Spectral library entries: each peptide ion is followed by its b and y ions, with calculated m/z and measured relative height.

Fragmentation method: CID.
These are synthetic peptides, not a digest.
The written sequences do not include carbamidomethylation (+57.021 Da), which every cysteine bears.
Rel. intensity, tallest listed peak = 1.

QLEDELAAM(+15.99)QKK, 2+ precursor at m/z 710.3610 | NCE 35
[
[467.755, 0.22] "y8^2+"
[550.302, 0.06] "y4"
[621.339, 0.17] "y5"
[646.332, 0.28] "y11^2+"
[692.376, 1.00] "y6"
[805.460, 0.11] "y7"
[934.503, 0.11] "y8"
[1049.530, 0.11] "y9"
[1178.572, 0.11] "y10"
]

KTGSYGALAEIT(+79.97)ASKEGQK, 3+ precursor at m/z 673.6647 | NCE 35
[
[269.137, 0.02] "b5^2+"
[275.171, 0.04] "y2"
[287.171, 0.02] "b3"
[297.648, 0.04] "b6^2+"
[332.193, 0.11] "y3"
[333.166, 0.02] "b7^2+"
[338.685, 0.01] "y6^2+"
[374.203, 0.12] "b4"
[425.227, 0.04] "b9^2+"
[461.235, 0.10] "y4"
[464.710, 0.03] "y8^2+"
[489.748, 0.02] "b10^2+"
[521.252, 0.01] "y9^2+"
[537.267, 0.09] "b5"
[546.290, 0.03] "b11^2+"
[589.330, 0.07] "y5"
[594.288, 0.03] "b6"
[621.292, 0.02] "y11^2+"
[636.797, 0.12] "b12^2+"
[665.325, 0.41] "b7"
[676.362, 0.03] "y6"
[713.353, 0.03] "y13^2+"
[715.832, 0.04] "b14^2+"
[741.864, 0.04] "y14^2+"
[747.400, 0.11] "y7"
[778.409, 0.07] "b8"
[779.879, 0.03] "b15^2+"
[823.395, 0.09] "y15^2+"
[844.401, 0.07] "b16^2+"
[849.446, 0.07] "b9"
[866.911, 0.06] "y16^2+"
[895.422, 0.26] "y17^2+"
[928.414, 0.15] "y8"
[936.941, 0.32] "b18^2+"
[945.946, 1.00] "y18^2+"
[978.489, 0.10] "b10"
[1041.498, 0.03] "y9"
[1091.573, 0.02] "b11"
[1170.540, 0.02] "y10"
]

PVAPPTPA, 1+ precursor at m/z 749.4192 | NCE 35
[
[385.208, 0.02] "y4"
[482.261, 1.00] "y5"
[553.298, 0.14] "y6"
[563.319, 0.27] "b6"
[660.372, 0.01] "b7"
]

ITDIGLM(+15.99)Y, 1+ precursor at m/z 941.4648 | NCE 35
[
[329.117, 0.25] "y2"
[330.166, 0.03] "b3"
[442.201, 0.11] "y3"
[443.250, 0.05] "b4"
[499.222, 0.30] "y4"
[500.271, 0.13] "b5"
[612.306, 0.31] "y5"
[613.356, 0.51] "b6"
[727.333, 0.27] "y6"
[760.391, 1.00] "b7"
[828.381, 0.02] "y7"
]

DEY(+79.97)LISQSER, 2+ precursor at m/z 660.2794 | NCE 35
[
[245.077, 0.04] "b2"
[304.162, 0.04] "y2"
[360.188, 0.01] "y6^2+"
[391.194, 0.25] "y3"
[416.730, 0.02] "y7^2+"
[488.106, 0.29] "b3"
[519.252, 0.24] "y4"
[538.245, 0.09] "y8^2+"
[601.191, 0.49] "b4"
[606.284, 1.00] "y5"
[714.275, 0.42] "b5"
[719.368, 0.25] "y6"
[801.307, 0.13] "b6"
[832.452, 0.23] "y7"
[929.365, 0.13] "b7"
[1016.397, 0.04] "b8"
[1075.482, 0.14] "y8"
[1145.440, 0.05] "b9"
]

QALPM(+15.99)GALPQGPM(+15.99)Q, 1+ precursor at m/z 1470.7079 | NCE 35
[
[448.186, 0.03] "y4"
[673.297, 1.00] "y6"
[786.381, 0.12] "y7"
[798.418, 0.04] "b8"
[914.440, 0.04] "y9"
[1023.529, 0.08] "b10"
[1080.551, 0.05] "b11"
[1158.528, 0.60] "y11"
[1271.612, 0.10] "y12"
[1324.639, 0.08] "b13"
[1342.649, 0.04] "y13"
]

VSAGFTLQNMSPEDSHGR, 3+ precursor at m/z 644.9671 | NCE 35
[
[187.108, 0.01] "b2"
[315.166, 0.02] "b4"
[399.180, 0.11] "y7^2+"
[442.696, 0.10] "y8^2+"
[456.231, 0.03] "y4"
[462.235, 0.06] "b5"
[508.217, 0.03] "y9^2+"
[563.282, 0.02] "b6"
[565.238, 0.07] "y10^2+"
[571.258, 0.04] "y5"
[629.267, 0.16] "y11^2+"
[676.366, 0.03] "b7"
[685.810, 0.21] "y12^2+"
[700.301, 0.01] "y6"
[736.333, 0.61] "y13^2+"
[797.354, 0.12] "y7"
[804.425, 0.02] "b8"
[809.868, 0.27] "y14^2+"
[838.378, 0.58] "y15^2+"
[873.897, 1.00] "y16^2+"
[879.891, 0.02] "b17^2+"
[884.386, 0.06] "y8"
[917.413, 0.43] "y17^2+"
[918.468, 0.13] "b9"
[1049.508, 0.02] "b10"
[1129.469, 0.01] "y10"
]

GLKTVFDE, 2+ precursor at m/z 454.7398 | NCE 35
[
[148.060, 0.24] "y1"
[171.113, 0.21] "b2"
[200.631, 0.04] "b4^2+"
[263.087, 0.73] "y2"
[299.208, 0.17] "b3"
[323.700, 0.03] "b6^2+"
[369.687, 0.03] "y6^2+"
[381.213, 0.25] "b7^2+"
[400.255, 0.09] "b4"
[410.156, 0.78] "y3"
[426.229, 0.13] "y7^2+"
[499.324, 0.63] "b5"
[509.224, 0.08] "y4"
[610.272, 0.62] "y5"
[646.392, 0.85] "b6"
[738.367, 1.00] "y6"
[761.419, 0.77] "b7"
]

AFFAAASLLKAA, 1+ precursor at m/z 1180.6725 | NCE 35
[
[437.218, 0.01] "b4"
[508.255, 0.03] "b5"
[515.355, 0.01] "y5"
[579.293, 0.05] "b6"
[602.387, 0.03] "y6"
[666.325, 0.05] "b7"
[673.424, 0.03] "y7"
[744.461, 0.02] "y8"
[779.409, 0.10] "b8"
[815.499, 0.01] "y9"
[892.493, 0.26] "b9"
[962.567, 0.02] "y10"
[1020.588, 0.05] "b10"
[1091.625, 1.00] "b11"
[1109.635, 0.05] "y11"
]